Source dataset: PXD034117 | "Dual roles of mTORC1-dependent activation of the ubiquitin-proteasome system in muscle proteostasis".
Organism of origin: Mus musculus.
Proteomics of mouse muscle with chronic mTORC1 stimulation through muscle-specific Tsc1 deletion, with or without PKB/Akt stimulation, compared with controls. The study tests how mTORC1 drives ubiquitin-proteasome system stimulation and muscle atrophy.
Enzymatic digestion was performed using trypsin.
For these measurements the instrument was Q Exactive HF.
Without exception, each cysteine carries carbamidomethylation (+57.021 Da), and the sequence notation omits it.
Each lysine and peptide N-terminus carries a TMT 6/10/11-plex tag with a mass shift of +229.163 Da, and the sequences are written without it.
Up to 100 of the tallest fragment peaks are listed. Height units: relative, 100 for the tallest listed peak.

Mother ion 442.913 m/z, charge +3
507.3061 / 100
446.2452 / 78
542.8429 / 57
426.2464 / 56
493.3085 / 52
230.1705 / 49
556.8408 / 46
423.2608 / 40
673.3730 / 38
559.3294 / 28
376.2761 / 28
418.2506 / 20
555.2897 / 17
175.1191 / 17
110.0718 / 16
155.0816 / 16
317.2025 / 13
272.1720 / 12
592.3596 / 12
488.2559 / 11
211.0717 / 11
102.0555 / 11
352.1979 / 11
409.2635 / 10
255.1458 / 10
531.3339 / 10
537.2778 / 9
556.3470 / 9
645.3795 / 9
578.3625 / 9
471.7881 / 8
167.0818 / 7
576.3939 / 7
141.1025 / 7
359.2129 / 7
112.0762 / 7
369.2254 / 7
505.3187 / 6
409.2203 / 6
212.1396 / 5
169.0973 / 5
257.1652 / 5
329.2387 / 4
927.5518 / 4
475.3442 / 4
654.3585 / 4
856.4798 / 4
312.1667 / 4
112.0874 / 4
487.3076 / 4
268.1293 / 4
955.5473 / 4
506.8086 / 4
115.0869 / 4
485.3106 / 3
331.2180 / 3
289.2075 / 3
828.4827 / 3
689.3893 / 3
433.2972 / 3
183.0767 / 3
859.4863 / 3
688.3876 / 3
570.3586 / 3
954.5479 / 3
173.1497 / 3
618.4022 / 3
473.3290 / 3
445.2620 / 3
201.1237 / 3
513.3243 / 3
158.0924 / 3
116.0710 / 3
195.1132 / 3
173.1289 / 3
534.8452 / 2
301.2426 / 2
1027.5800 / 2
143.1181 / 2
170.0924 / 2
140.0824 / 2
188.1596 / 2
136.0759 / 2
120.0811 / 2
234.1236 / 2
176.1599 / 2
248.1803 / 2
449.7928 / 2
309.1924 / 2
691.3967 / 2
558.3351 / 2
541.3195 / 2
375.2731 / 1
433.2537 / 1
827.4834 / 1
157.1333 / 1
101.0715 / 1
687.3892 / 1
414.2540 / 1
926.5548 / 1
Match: SEINVEGPPR (prob. 0.99)
Mods: only the fixed ones; Formula: C54[13C]4H96N15[15N]O19; Calculated mass: 1325.7142 Da; Explained intensity: 40%; Backbone bonds with an ion: 9 of 9; Residues whose order the peaks leave open: none
Interpreted peaks: 175.12: y1, 272.17: y2, 369.23: y3, 426.25: y4, 555.29: y5, 654.36: y6, 317.20: b1, 446.25: b2, 559.33: b3, 673.37: b4, 158.09: y1-NH3, 255.15: y2-NH3, 352.20: y3-NH3, 409.22: y4-NH3, 537.28: y5-H2O, 541.32: b3-H2O, 289.21: a1, 418.25: a2, 531.33: a3, 645.38: a4, 102.06: imm(E), 112.09: imm(R-NH3), 230.17: intact tag